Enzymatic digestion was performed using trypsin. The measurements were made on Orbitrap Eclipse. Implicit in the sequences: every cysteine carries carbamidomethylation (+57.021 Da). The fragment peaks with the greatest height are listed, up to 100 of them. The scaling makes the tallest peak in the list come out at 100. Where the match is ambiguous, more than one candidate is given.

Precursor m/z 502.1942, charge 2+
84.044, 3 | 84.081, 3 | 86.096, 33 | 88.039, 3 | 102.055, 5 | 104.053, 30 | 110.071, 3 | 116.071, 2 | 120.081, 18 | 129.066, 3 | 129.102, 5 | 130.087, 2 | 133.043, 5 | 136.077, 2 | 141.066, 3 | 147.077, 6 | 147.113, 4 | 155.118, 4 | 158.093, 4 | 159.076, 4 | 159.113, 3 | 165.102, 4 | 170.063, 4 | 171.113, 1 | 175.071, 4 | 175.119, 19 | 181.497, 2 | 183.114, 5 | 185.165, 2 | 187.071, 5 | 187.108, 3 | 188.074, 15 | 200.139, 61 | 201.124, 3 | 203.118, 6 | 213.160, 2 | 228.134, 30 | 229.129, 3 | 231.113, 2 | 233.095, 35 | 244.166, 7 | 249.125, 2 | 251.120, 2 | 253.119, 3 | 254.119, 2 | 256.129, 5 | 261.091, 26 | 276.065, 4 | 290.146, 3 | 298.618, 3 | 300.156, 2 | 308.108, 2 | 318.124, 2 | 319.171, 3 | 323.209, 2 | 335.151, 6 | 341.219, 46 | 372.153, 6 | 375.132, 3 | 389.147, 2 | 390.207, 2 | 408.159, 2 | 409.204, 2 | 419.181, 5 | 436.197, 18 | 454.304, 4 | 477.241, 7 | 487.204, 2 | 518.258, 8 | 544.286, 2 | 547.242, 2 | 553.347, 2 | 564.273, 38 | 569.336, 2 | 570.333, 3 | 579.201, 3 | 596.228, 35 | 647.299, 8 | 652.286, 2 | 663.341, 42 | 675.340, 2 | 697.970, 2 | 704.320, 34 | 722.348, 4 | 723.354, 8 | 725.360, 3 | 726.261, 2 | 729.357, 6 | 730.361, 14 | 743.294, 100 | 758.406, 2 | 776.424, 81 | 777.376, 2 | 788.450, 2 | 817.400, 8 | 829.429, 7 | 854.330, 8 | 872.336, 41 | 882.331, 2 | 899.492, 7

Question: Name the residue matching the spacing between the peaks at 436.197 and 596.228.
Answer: The observed gap, 160.031, agrees with the residue mass of cysteine (C) with carbamidomethylation, 160.031.

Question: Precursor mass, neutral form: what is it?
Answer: 1002.374 Da [(m/z − 1.00728) × 2].

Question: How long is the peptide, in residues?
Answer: Residue count: 7.

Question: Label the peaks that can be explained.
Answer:
m/z 175.119: y1 +R
m/z 335.151: y2 +C
m/z 436.197: y3 +T
m/z 596.228: y4 +C
m/z 298.618: y4^2
m/z 743.294: y5 +F
m/z 372.153: y5^2
m/z 872.336: y6 +E
m/z 261.091: b2 +ME
m/z 408.159: b3 +F
m/z 158.093: y1-NH3
m/z 318.124: y2-NH3
m/z 579.201: y4-NH3
m/z 854.330: y6-H2O
m/z 233.095: a2
m/z 84.044: immonium E-H2O
m/z 102.055: immonium E
m/z 104.053: immonium M
m/z 120.081: immonium F
m/z 133.043: immonium C(cam)

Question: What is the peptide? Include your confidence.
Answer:
  MEFCTCR - 99%
Likely interfering peptide: ADLGEVEDR (2+, m/z 502.24): b2 187.071, y2 290.146, b3 300.156, y4 518.258, y5 647.299, y6 704.320, y7 817.400